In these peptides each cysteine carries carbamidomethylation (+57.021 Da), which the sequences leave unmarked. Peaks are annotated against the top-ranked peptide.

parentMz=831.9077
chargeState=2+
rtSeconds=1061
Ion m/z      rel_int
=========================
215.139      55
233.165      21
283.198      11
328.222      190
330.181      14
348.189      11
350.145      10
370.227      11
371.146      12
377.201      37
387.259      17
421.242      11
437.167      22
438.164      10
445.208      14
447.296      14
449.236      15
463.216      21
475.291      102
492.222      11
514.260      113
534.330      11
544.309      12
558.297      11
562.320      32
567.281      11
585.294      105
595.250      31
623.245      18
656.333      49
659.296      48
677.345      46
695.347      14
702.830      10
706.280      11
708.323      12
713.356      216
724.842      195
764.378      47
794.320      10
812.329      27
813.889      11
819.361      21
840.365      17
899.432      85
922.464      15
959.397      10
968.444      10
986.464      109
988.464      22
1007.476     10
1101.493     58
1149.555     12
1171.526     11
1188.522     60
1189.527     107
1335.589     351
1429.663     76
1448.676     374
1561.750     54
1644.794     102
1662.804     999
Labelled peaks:
377.201	y3
514.260	y4
585.294	y5
656.333	y6
713.356	y7
899.432	y8
986.464	y9
1101.493	y10
1188.522	y11
1335.589	y12
1448.676	y13
724.842	y13++
1561.750	y14
215.139	b2
328.222	b3
475.291	b4
562.320	b5
677.345	b6
764.378	b7
1007.476	b9
1149.555	b11
567.281	y5-H2O
695.347	y7-H2O
968.444	y9-H2O
659.296	y12-H2O++
544.309	b5-H2O
447.296	a4
534.330	a5
1662.804	p
330.181	internal IFS-H2O
348.189	internal IFS
437.167	internal FSDS
463.216	internal IFSD
Candidates:
1. TLIFSDSWGAAHTEK: 0.99
Theoretical neutral mass: 1661.8049 Da | From protein: Peptidase C39-like domain-containing protein (Amuc_0690, B2UPZ2) | Residues: 391-405 | Organism: Akkermansia muciniphila | Stretches of unproven order: T13-K15

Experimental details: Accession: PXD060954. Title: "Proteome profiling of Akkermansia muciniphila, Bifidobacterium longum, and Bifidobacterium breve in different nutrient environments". The sample derives from Akkermansia muciniphila ATCC BAA-835. Recorded for this sample: strain: ATCC BAA-835; treatment: monoculture; medium: BHI base medium; material: cell pellet; time: 24 h. Protease: trypsin. The instrument in this experiment was timsTOF Pro.